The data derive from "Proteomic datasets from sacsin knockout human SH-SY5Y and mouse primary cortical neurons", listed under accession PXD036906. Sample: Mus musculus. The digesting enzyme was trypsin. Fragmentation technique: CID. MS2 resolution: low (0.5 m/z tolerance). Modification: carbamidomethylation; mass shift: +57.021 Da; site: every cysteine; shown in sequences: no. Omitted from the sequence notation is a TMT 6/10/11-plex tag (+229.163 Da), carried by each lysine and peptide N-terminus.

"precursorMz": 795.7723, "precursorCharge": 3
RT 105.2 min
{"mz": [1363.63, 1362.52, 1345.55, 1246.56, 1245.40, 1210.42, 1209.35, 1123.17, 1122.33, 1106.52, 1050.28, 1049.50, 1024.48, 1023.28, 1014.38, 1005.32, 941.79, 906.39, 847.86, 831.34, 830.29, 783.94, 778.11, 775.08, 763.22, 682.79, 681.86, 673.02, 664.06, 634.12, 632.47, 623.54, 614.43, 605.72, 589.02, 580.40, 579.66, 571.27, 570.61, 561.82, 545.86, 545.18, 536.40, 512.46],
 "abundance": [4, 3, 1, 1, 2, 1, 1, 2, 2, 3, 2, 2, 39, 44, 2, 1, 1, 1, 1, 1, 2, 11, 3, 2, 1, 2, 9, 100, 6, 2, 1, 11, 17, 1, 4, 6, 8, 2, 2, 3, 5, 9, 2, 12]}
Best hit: LLQFVTGTSSVPYEGFAALR, probability 90%
Chemical formula: C108[13C]4H174N25[15N]O31
Calculated mass: 2384.2943 Da
Precursor error: +0.3 ppm
Matched intensity: 60%
Backbone bonds with an ion: 5 of 19
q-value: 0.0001
Measured neutral mass: 2384.295 Da
Residues the ladder does not order: L1-V5, T6-T8, P12-E14, G15-R20
Peak labels: 634.12 -> y6 | 1023.28 -> y9 | 512.46 -> y9²⁺ | 1122.33 -> y10 | 561.82 -> y10²⁺ | 778.11 -> y15²⁺ | 830.29 -> b5 | 545.18 -> b8²⁺ | 1362.52 -> b11 | 681.86 -> b11²⁺ | 673.02 -> b11-H2O²⁺ | 623.54 -> b10-H2O²⁺ or b10-NH3²⁺ | 831.34 -> b5 13C | 1123.17 -> y10 13C